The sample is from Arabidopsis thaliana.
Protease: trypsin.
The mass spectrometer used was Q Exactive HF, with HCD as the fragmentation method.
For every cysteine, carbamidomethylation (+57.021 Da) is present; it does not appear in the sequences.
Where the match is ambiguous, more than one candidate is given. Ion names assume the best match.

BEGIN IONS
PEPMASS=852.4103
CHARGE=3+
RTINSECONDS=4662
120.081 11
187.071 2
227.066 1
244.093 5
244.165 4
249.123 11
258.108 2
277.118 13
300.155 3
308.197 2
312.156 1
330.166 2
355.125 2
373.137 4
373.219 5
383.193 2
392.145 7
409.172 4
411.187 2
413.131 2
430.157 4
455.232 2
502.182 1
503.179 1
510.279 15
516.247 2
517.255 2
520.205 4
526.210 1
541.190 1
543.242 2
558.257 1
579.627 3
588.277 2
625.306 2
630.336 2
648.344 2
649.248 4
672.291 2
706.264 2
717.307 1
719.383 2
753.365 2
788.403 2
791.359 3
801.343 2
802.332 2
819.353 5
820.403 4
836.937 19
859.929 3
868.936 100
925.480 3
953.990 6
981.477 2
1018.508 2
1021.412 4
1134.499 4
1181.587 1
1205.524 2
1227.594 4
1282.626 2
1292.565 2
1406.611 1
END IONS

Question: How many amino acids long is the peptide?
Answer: Its length is 22 residues.

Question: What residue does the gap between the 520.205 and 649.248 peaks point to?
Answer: The peaks are 129.043 apart, matching glutamate (E) with residue mass 129.043.

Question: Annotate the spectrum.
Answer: 373.219: y3 +PTR, 510.279: y4 +H, 625.306: y5 +D, 753.365: y6 +Q, 981.477: y8 +EV, 1181.587: y10 +SL, 1282.626: y11 +T, 820.403: y14 2+ +PIM(ox), 868.936: y15 2+ +P, 925.480: y16 2+ +L, 953.990: y17 2+ +G, 1018.508: y18 2+ +E, 277.118: b2 +FE, 392.145: b3 +D, 520.205: b4 +Q, 649.248: b5 +E, 706.264: b6 +G, 819.353: b7 +L, 836.937: y15-CH4SO 2+, 859.929: y15-H2O 2+, 503.179: b4-NH3, 801.343: b7-H2O, 802.332: b7-NH3, 249.123: a2, 791.359: a7, 187.071: int(EG), 244.093: int(DQ), 258.108: int(QE), 300.155: int(EGL), 308.197: int(LPP), 312.156: int(SLE-H2O), 330.166: int(SLE), 355.125: int(EDQ-H2O), 373.137: int(EDQ), 430.157: int(DQEG), 455.232: int(PPIM(ox)), 502.182: int(EDQE), 120.081: imm. F

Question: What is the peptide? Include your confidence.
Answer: FEDQEGLPPIM(ox)TSLEVQDHPTR - confident

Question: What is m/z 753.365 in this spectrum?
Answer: mz=753.365; ion=y6; description=the last 6 residues (QDHPTR), charge 1+

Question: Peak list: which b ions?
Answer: b2, b3, b4, b5, b6 and b7.